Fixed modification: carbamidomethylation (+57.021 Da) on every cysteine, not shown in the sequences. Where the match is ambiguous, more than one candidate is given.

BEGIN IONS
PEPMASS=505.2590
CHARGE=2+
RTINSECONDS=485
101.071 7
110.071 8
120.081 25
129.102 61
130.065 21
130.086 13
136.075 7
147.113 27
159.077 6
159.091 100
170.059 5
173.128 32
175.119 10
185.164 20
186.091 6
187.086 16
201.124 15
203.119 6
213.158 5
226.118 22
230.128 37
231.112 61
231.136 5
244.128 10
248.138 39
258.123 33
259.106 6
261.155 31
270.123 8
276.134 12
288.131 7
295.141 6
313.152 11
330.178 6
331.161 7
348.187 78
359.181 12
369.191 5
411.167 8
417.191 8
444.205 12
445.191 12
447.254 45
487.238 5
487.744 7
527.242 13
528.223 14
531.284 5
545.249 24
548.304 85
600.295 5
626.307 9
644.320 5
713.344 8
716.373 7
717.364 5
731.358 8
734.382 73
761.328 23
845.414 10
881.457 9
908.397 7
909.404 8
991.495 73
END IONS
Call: QFWTVSNK (99%)
Calculated mass: 1008.5029 Da; Mass error: +0.6 ppm; Cleavages seen: 7 of 7; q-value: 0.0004; Order taken from the database: none
Identified fragments: 101.071 a1 | 120.081 imm F | 129.102 y1-H2O | 130.086 y1-NH3 | 147.113 y1 | 159.091 imm W | 173.128 internal TV-CO | 201.124 internal TV | 244.128 y2-NH3 | 248.138 a2 | 258.123 b2-H2O | 259.106 b2-NH3 | 261.155 y2 | 270.123 internal WT-H2O | 276.134 b2 | 288.131 internal WT | 330.178 y3-H2O | 331.161 y3-NH3 | 348.187 y3 | 359.181 y6-NH3 2+ | 444.205 b3-H2O | 445.191 b3-NH3 | 447.254 y4 | 545.249 b4-H2O | 548.304 y5 | 644.320 b5-H2O | 716.373 y6-H2O | 734.382 y6 | 881.457 y7

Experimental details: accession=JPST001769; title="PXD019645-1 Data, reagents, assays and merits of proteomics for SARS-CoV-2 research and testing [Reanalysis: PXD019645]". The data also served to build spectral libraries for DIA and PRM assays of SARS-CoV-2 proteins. The digestion used trypsin. MS used: Orbitrap Fusion Lumos.